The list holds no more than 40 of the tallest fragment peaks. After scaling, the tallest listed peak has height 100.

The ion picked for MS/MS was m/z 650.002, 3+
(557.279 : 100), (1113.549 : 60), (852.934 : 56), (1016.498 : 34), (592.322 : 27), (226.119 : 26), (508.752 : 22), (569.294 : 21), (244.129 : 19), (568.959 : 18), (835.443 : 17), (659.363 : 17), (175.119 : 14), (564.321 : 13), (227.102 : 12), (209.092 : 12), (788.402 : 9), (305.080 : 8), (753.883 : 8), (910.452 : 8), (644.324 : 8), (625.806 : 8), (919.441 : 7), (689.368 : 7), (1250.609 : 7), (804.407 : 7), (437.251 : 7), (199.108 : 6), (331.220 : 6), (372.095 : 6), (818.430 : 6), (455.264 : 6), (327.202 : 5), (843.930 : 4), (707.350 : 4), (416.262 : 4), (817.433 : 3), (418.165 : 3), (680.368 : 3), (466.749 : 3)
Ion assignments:
175.119,y1
199.108,internal PT
226.119,b2-H2O
227.102,b2-NH3
244.129,b2
327.202,internal PTK
416.262,y3
466.749,b8^2
508.752,y8^2
557.279,y9^2
568.959,y14^3
569.294,y14^3 iso1
592.322,internal PTKQH
625.806,y10^2
644.324,precursor-NH3^3
659.363,y5
680.368,b6-H2O
689.368,internal PTKQHP
753.883,y12^2
788.402,y6
804.407,y13^2
817.433,b7-H2O
835.443,b7
843.930,y14-H2O^2
852.934,y14^2
910.452,y15^2
919.441,y7
1016.498,y8
1113.549,y9
1250.609,y10
Candidates:
* KDPTKQHPPMEGWIQR | 0.99
Mods: none; Explained intensity: 88%; Cleavages seen: 12 of 15; Source protein: M28-family zinc peptidase (CCNA_03205, A0A0H3CE84); Protein positions: 233-248; Protein's organism: Caulobacter vibrioides; Measured neutral mass: 1946.984 Da

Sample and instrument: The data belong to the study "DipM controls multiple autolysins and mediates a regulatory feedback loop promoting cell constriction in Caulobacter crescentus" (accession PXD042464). The sample derives from Caulobacter vibrioides. Recorded for this sample: strain: NA1000 derivative; material: cells; extract: anti-FLAG co-immunoprecipitation after formaldehyde crosslinking. Digest: trypsin. Fragment spectra were generated by HCD and measured on Q Exactive Plus.